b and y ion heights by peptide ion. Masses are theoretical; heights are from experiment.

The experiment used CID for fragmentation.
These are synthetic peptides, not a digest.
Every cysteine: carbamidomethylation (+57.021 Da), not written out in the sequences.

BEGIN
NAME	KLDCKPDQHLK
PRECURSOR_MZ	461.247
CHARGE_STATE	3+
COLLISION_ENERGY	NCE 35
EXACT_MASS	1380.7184
m/z & Height & label \\
147.1128 & 3 & y1 \\
179.1103 & 1 & b3++ \\
199.1315 & 1 & y3++ \\
242.1863 & 4 & b2 \\
259.1256 & 1 & b4++ \\
260.1969 & 4 & y2 \\
263.1608 & 1 & y4++ \\
320.6743 & 1 & y5++ \\
323.1731 & 1 & b5++ \\
357.2133 & 15 & b3 \\
369.2007 & 14 & y6++ \\
371.6995 & 1 & b6++ \\
397.2558 & 2 & y3 \\
429.2129 & 12 & b7++ \\
433.2481 & 1 & y7++ \\
493.2422 & 1 & b8++ \\
513.2635 & 31 & y8++ \\
517.2439 & 2 & b4 \\
525.3143 & 9 & y4 \\
561.7717 & 22 & b9++ \\
570.7770 & 21 & y9++ \\
618.3137 & 56 & b10++ \\
627.3190 & 100 & y10++ \\
640.3413 & 2 & y5 \\
645.3389 & 5 & b5 \\
737.3940 & 19 & y6 \\
742.3916 & 1 & b6 \\
857.4186 & 1 & b7 \\
865.4890 & 1 & y7 \\
985.4772 & 1 & b8 \\
1025.5197 & 1 & y8 \\
1122.5360 & 1 & b9 \\
1140.5466 & 1 & y9 \\
END

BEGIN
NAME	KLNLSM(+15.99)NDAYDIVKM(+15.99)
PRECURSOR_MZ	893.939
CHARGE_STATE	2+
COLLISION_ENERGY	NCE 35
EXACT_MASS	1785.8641
m/z & Height & label \\
242.1863 & 1 & b2 \\
294.1482 & 23 & y2 \\
356.2292 & 2 & b3 \\
393.2166 & 18 & y3 \\
409.2155 & 2 & b7++ \\
428.2177 & 1 & y7++ \\
469.3133 & 12 & b4 \\
502.2475 & 2 & b9++ \\
506.3007 & 20 & y4 \\
556.3453 & 7 & b5 \\
583.7792 & 2 & b10++ \\
616.2703 & 6 & y10++ \\
621.3276 & 17 & y5 \\
641.2926 & 27 & b11++ \\
697.8347 & 22 & b12++ \\
703.3807 & 6 & b6 \\
716.3284 & 2 & y12++ \\
747.3689 & 16 & b13++ \\
773.3498 & 7 & y13++ \\
784.3909 & 12 & y6 \\
811.4163 & 23 & b14++ \\
817.4236 & 10 & b7 \\
829.8918 & 100 & y14++ \\
855.4280 & 32 & y7 \\
932.4506 & 30 & b8 \\
970.4550 & 8 & y8 \\
1003.4877 & 14 & b9 \\
1084.4979 & 10 & y9 \\
1166.5510 & 20 & b10 \\
1231.5333 & 7 & y10 \\
1281.5780 & 59 & b11 \\
1318.5653 & 20 & y11 \\
1394.6620 & 48 & b12 \\
1431.6494 & 6 & y12 \\
1493.7305 & 94 & b13 \\
1545.6924 & 7 & y13 \\
1621.8254 & 10 & b14 \\
1658.7764 & 3 & y14 \\
END

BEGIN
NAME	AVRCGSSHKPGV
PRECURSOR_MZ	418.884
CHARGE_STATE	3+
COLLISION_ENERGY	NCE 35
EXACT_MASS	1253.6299
m/z & Height & label \\
171.1128 & 25 & b2 \\
175.1077 & 1 & y2 \\
269.1608 & 75 & y5++ \\
272.1605 & 49 & y3 \\
312.6768 & 52 & y6++ \\
316.1527 & 22 & b6++ \\
327.2139 & 14 & b3 \\
356.1928 & 17 & y7++ \\
359.6687 & 16 & b7++ \\
384.7036 & 5 & y8++ \\
400.2554 & 58 & y4 \\
428.1982 & 17 & b8++ \\
464.7189 & 11 & y9++ \\
487.2446 & 6 & b4 \\
492.2456 & 100 & b9++ \\
537.3143 & 65 & y5 \\
540.7720 & 7 & b10++ \\
544.2661 & 92 & b5 \\
569.2827 & 47 & b11++ \\
592.3036 & 16 & y11++ \\
624.3464 & 33 & y6 \\
631.2980 & 17 & b6 \\
711.3784 & 6 & y7 \\
718.3301 & 27 & b7 \\
855.3890 & 4 & b8 \\
983.4839 & 3 & b9 \\
END

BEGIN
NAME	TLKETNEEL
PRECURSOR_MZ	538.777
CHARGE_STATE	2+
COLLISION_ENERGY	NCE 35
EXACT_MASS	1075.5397
m/z & Height & label \\
215.1390 & 17 & b2 \\
236.6419 & 1 & b4++ \\
261.1445 & 6 & y2 \\
287.1658 & 1 & b5++ \\
343.2340 & 6 & b3 \\
344.1872 & 1 & b6++ \\
390.1871 & 4 & y3 \\
408.7085 & 9 & b7++ \\
431.7113 & 1 & y7++ \\
472.2766 & 9 & b4 \\
473.2298 & 100 & b8++ \\
488.2533 & 2 & y8++ \\
504.2300 & 11 & y4 \\
573.3243 & 15 & b5 \\
605.2777 & 3 & y5 \\
687.3672 & 12 & b6 \\
734.3203 & 13 & y6 \\
816.4098 & 28 & b7 \\
862.4153 & 52 & y7 \\
945.4524 & 33 & b8 \\
975.4993 & 1 & y8 \\
END

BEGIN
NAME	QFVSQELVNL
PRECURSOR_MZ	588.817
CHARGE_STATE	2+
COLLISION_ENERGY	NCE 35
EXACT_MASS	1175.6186
m/z & Height & label \\
246.1448 & 40 & y2 \\
276.1343 & 1 & b2 \\
345.2133 & 11 & y3 \\
375.2027 & 7 & b3 \\
458.2973 & 11 & y4 \\
462.2347 & 2 & b4 \\
715.3985 & 3 & y6 \\
719.3359 & 13 & b6 \\
802.4305 & 6 & y7 \\
832.4199 & 34 & b7 \\
901.4989 & 1 & y8 \\
931.4883 & 100 & b8 \\
1045.5312 & 10 & b9 \\
1048.5674 & 1 & y9 \\
END

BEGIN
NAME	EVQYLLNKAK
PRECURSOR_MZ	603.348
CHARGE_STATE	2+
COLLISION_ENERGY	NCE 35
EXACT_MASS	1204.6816
m/z & Height & label \\
218.1499 & 6 & y2 \\
229.1183 & 6 & b2 \\
346.2449 & 6 & y3 \\
357.1768 & 19 & b3 \\
425.2633 & 5 & y7++ \\
460.2878 & 36 & y4 \\
489.2926 & 58 & y8++ \\
494.7767 & 1 & b8++ \\
520.2402 & 10 & b4 \\
530.2953 & 2 & b9++ \\
538.8268 & 41 & y9++ \\
573.3719 & 66 & y5 \\
633.3243 & 11 & b5 \\
686.4559 & 55 & y6 \\
746.4083 & 10 & b6 \\
849.5193 & 100 & y7 \\
860.4512 & 3 & b7 \\
977.5778 & 35 & y8 \\
988.5462 & 6 & b8 \\
1059.5834 & 29 & b9 \\
1076.6462 & 1 & y9 \\
END

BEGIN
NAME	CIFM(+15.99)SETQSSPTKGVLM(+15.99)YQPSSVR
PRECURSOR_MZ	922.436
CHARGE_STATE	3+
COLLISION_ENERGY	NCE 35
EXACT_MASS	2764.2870
m/z & Height & label \\
274.1220 & 3 & b2 \\
274.1874 & 3 & y2 \\
361.2194 & 3 & y3 \\
421.1904 & 5 & b3 \\
448.2514 & 2 & y4 \\
492.2344 & 3 & y8++ \\
545.3042 & 34 & y5 \\
548.7764 & 3 & y9++ \\
568.2258 & 5 & b4 \\
598.3106 & 1 & y10++ \\
655.2578 & 4 & b5 \\
673.3628 & 12 & y6 \\
690.8688 & 4 & y12++ \\
741.3927 & 4 & y13++ \\
757.3367 & 3 & b13++ \\
784.3004 & 6 & b6 \\
785.8474 & 10 & b14++ \\
789.9191 & 32 & y14++ \\
833.4351 & 29 & y15++ \\
835.3817 & 16 & b15++ \\
836.4261 & 27 & y7 \\
876.9511 & 32 & y16++ \\
885.3481 & 9 & b7 \\
891.9237 & 27 & b16++ \\
940.9803 & 8 & y17++ \\
965.4414 & 12 & b17++ \\
983.4615 & 14 & y8 \\
991.5042 & 28 & y18++ \\
1013.4067 & 4 & b8 \\
1046.9730 & 8 & b18++ \\
1056.0255 & 9 & y19++ \\
1096.5455 & 21 & y9 \\
1099.5415 & 41 & y20++ \\
1100.4387 & 30 & b9 \\
1111.0023 & 31 & b19++ \\
1159.5287 & 3 & b20++ \\
1173.0592 & 12 & y21++ \\
1187.4707 & 5 & b10 \\
1195.6140 & 3 & y10 \\
1246.5934 & 100 & y22++ \\
1252.6354 & 6 & y11 \\
1284.5236 & 1 & b11 \\
1296.0950 & 1 & b23++ \\
1380.7303 & 2 & y12 \\
1385.5712 & 1 & b12 \\
1481.7781 & 2 & y13 \\
1513.6661 & 1 & b13 \\
1570.6876 & 3 & b14 \\
1578.8308 & 1 & y14 \\
1669.7560 & 2 & b15 \\
1782.8401 & 1 & b16 \\
END

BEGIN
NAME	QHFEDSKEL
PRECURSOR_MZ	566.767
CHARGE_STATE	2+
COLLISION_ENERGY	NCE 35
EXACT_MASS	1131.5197
m/z & Height & label \\
261.1445 & 14 & y2 \\
266.1248 & 9 & b2 \\
389.2395 & 11 & y3 \\
413.1932 & 6 & b3 \\
434.2083 & 5 & y7++ \\
476.2715 & 83 & y4 \\
501.2198 & 100 & b8++ \\
542.2358 & 4 & b4 \\
591.2985 & 18 & y5 \\
657.2627 & 24 & b5 \\
720.3410 & 19 & y6 \\
744.2947 & 5 & b6 \\
867.4094 & 68 & y7 \\
872.3897 & 18 & b7 \\
1001.4323 & 9 & b8 \\
1004.4683 & 1 & y8 \\
END

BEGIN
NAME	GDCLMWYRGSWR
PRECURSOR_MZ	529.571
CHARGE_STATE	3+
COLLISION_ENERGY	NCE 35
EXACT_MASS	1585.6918
m/z & Height & label \\
173.0557 & 6 & b2 \\
175.1190 & 2 & y1 \\
181.1028 & 1 & y2++ \\
253.1295 & 1 & y4++ \\
331.1801 & 10 & y5++ \\
333.0863 & 22 & b3 \\
361.1983 & 1 & y2 \\
412.7117 & 26 & y6++ \\
446.1704 & 10 & b4 \\
448.2303 & 1 & y3 \\
505.7514 & 78 & y7++ \\
570.2417 & 1 & b9++ \\
571.2716 & 78 & y8++ \\
577.2109 & 15 & b5 \\
613.7577 & 1 & b10++ \\
627.8137 & 100 & y9++ \\
661.3528 & 4 & y5 \\
706.7974 & 1 & b11++ \\
707.8290 & 91 & y10++ \\
763.2902 & 5 & b6 \\
765.3425 & 2 & y11++ \\
824.4162 & 1 & y6 \\
926.3535 & 2 & b7 \\
END

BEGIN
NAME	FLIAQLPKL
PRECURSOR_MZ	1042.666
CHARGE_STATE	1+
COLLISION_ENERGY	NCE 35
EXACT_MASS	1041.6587
m/z & Height & label \\
357.2496 & 17 & y3 \\
374.2438 & 26 & b3 \\
445.2809 & 21 & b4 \\
470.3337 & 22 & y4 \\
573.3395 & 67 & b5 \\
598.3923 & 57 & y5 \\
669.4294 & 62 & y6 \\
686.4236 & 100 & b6 \\
782.5134 & 17 & y7 \\
783.4763 & 5 & b7 \\
895.5975 & 1 & y8 \\
911.5713 & 10 & b8 \\
END